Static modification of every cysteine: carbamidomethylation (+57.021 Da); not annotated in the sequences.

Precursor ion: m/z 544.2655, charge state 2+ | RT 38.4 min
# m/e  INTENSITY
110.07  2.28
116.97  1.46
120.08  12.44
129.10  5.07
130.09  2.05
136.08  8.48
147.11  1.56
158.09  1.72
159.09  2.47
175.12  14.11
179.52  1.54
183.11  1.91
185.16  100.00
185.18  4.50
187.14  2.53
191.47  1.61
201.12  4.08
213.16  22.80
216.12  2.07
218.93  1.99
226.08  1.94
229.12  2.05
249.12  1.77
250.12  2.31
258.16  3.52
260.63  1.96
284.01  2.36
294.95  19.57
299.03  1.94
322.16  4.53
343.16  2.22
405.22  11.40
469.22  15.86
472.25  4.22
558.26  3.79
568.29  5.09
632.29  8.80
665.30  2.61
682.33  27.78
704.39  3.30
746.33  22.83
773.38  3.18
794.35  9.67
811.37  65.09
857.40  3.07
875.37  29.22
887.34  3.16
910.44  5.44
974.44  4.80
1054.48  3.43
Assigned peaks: 175.12 y1; 322.16 y2; 469.22 y3; 632.29 y4; 746.33 y5; 875.37 y6; 974.44 y7; 213.16 b2; 158.09 y1-NH3; 258.16 y2-CH4SO; 405.22 y3-CH4SO; 568.29 y4-CH4SO; 682.33 y5-CH4SO; 811.37 y6-CH4SO; 910.44 y7-CH4SO; 185.16 a2; 201.12 int(VE-CO); 229.12 int(VE); 343.16 int(VEN); 120.08 F immonium; 136.08 Y immonium
Rank 1: IVENYFM(ox)R [99%]
Mods: oxidation on M7 | Elemental formula: C49H74N12O14S | Calculated mass: 1086.5168 Da | Mass error: -0.3 ppm | Backbone bonds with an ion: 7 of 7 | Protein: Transcription intermediary factor 1-beta (TRIM28, Q13263) | Residues whose order the peaks leave open: none

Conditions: The specimen is from Homo sapiens. The data were collected using HCD fragmentation.